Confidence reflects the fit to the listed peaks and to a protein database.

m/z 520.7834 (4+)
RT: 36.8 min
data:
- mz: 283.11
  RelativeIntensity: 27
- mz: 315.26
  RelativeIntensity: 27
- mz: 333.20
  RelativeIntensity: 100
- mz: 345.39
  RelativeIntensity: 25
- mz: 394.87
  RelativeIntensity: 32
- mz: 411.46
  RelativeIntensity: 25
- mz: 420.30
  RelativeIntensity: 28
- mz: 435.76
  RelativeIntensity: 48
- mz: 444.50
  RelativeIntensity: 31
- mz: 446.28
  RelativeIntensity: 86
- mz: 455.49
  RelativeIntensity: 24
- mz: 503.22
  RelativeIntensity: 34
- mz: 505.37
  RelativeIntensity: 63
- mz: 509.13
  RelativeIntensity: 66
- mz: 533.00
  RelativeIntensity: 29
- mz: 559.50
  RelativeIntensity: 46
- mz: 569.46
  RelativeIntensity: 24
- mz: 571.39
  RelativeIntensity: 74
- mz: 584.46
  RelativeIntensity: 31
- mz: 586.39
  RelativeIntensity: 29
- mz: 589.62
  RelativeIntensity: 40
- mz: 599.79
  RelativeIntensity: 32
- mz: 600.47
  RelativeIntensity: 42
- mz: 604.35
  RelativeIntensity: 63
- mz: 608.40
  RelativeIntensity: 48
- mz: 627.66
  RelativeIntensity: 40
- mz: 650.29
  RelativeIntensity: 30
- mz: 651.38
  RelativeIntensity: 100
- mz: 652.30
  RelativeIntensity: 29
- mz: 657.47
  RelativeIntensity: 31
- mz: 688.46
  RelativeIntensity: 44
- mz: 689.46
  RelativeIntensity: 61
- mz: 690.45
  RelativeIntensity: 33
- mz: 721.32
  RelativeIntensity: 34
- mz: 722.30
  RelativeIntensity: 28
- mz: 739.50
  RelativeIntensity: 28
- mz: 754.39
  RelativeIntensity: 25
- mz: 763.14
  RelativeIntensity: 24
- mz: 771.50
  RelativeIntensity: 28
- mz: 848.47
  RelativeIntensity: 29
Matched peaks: 333.20 is y3, 446.28 is y4, 559.50 is y5, 688.46 is y6, 571.39 is y10(2+), 599.79 is y11(2+), 589.62 is y15(3+), 315.26 is b3, 754.39 is b6
Best match: KAN(deam)FYEKGDKPLEIIGTR 90%
PTMs: deamidation on N3
Elemental formula: C94H150N24O29
Precursor error: +2.1 ppm
Matched intensity: 29%
Bonds covered: 8 of 17
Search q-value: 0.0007
Observed mass: 2079.104 Da
Residues the ladder does not order: K1-N3, F4-E6, D9-L12, G16-R18

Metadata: Sample origin: Cutibacterium granulosum DSM 20700. Protein cleavage by trypsin. Fragmentation: CID; instrument: Orbitrap Fusion Lumos. Fragments were measured at unit resolution, so match them within 0.5 m/z.